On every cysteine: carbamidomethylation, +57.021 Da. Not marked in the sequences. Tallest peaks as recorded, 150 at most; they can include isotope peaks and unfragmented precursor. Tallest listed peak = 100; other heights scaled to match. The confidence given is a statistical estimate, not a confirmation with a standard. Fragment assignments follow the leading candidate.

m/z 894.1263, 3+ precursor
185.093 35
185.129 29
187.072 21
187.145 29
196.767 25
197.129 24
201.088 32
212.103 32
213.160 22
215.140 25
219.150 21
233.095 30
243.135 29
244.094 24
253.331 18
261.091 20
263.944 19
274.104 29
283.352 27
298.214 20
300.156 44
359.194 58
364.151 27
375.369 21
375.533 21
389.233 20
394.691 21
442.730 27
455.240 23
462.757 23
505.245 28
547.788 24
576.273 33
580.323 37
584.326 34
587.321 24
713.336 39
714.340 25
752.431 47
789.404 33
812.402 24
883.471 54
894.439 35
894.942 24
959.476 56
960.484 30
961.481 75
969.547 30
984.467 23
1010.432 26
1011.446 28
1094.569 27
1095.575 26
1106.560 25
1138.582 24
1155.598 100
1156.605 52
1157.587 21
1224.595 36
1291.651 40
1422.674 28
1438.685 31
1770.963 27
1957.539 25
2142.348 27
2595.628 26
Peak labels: 1155.598 -> y11+, 959.476 -> y9+, 883.471 -> b8+, 1156.605 -> y11+ M+1, 752.431 -> b7+, 300.156 -> b3+, 713.336 -> y7+, 580.323 -> int(PVFVH), 576.273 -> y6+, 1438.685 -> y14-NH3+, 960.484 -> y9+ M+1, 505.245 -> y5+, 1094.569 -> b10-H2O+, 1095.575 -> b10-H2O+ M+1, 714.340 -> y7+ M+1, 812.402 -> y8+, 547.788 -> b10-H2O++, 1138.582 -> y11-NH3+, 455.240 -> int(FVHA), 187.072 -> b2+
Match: DAIKPNLMQTLEGNPVFVHAGPFAN
ID confidence: 0.90
Could also be: n/a
Formula: C121H186N32O35S
Share of listed intensity explained: 37%
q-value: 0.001
Measured neutral mass: 2679.357 Da
Termini: one end was not made by the enzyme

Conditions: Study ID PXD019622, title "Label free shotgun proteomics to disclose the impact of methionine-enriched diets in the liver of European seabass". organism=Dicentrarchus labrax. Sample conditions: material: liver; time: 85 days of feeding. Cleavage enzyme: trypsin. Tandem mass spectra were obtained on Q Exactive.